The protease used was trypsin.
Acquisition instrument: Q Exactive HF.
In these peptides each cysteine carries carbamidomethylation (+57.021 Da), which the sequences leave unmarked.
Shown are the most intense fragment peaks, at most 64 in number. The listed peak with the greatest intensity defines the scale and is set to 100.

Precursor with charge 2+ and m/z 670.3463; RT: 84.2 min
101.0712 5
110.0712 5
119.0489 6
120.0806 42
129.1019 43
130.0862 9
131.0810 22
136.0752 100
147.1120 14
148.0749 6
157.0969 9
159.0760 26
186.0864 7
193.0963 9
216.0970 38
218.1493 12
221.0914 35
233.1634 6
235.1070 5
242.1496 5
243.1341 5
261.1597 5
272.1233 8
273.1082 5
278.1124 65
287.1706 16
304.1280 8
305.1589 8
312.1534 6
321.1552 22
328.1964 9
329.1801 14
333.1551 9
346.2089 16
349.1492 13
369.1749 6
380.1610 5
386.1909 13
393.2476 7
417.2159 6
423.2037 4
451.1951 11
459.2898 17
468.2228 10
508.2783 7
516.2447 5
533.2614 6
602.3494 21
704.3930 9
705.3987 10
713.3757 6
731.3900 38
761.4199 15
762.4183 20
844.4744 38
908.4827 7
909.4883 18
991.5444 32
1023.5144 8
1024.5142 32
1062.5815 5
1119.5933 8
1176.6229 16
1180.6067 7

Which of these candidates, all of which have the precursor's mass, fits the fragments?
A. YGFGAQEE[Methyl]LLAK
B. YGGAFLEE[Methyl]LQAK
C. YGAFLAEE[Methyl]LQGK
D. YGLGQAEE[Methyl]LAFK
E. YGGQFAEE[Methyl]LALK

Select B (YGGAFLEE[Methyl]LQAK). Matches (b and y ions) = 6 for A, 14 for B, 4 for C, 4 for D and 6 for E.

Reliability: 85%
Fragment annotation: y1 at 147.1120, y2 at 218.1493, y3 at 346.2089, y4 at 459.2898, y5 at 602.3494, y6 at 731.3900, y7 at 844.4744, y8 at 991.5444, y9 at 1062.5815, y10 at 1119.5933, y11 at 1176.6229, b2 at 221.0914, b3 at 278.1124, b4 at 349.1492, y1-H2O at 129.1019, y1-NH3 at 130.0862, y3-H2O at 328.1964, y3-NH3 at 329.1801, y6-H2O at 713.3757, a2 at 193.0963, a4 at 321.1552, internal GGA at 186.0864, internal FL-CO at 233.1634, internal LQ at 242.1496, internal LE at 243.1341, internal FL at 261.1597, internal EE[Methyl] at 273.1082, internal GGAF at 333.1551, internal LEE[Methyl] at 386.1909, internal FLEE[Methyl] at 533.2614, imm. Q at 101.0712, imm. F at 120.0806, imm. Y at 136.0752